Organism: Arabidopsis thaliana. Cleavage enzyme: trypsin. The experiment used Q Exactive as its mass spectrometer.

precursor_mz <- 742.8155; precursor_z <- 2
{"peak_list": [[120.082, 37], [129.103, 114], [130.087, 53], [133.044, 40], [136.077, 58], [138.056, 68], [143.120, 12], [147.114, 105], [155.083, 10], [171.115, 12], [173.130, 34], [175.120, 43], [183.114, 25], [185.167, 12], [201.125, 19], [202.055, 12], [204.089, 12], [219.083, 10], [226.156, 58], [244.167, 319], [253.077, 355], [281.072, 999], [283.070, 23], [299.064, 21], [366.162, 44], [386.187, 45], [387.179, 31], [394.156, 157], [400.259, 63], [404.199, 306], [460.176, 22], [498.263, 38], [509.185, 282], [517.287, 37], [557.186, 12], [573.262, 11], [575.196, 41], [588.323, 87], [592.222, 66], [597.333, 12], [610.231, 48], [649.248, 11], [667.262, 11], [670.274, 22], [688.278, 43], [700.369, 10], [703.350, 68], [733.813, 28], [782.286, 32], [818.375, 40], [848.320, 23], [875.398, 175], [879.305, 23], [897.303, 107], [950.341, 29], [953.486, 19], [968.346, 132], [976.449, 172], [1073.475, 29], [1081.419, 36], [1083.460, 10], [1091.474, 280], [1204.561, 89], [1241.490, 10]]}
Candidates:
1. C(+39.99)HIDTGDDAIC(+57.02)PK - 0.75
Measured neutral mass: 1483.616 Da
Peak annotations: {"147.114": "y1+", "244.167": "y2+", "404.199": "y3+", "517.287": "y4+", "588.323": "y5+", "703.350": "y6+", "818.375": "y7+", "875.398": "y8+", "976.449": "y9+", "1091.474": "y10+", "1204.561": "y11+", "281.072": "b2+", "394.156": "b3+", "509.185": "b4+", "610.231": "b5+", "667.262": "b6+", "782.286": "b7+", "897.303": "b8+", "968.346": "b9+", "129.103": "y1-H2O+", "130.087": "y1-NH3+", "226.156": "y2-H2O+", "386.187": "y3-H2O+", "1073.475": "y10-H2O+", "592.222": "b5-H2O+", "649.248": "b6-H2O+", "879.305": "b8-H2O+", "950.341": "b9-H2O+", "253.077": "a2+", "366.162": "a3+", "733.813": "precursor-H2O++", "133.044": "C(cam) immonium"}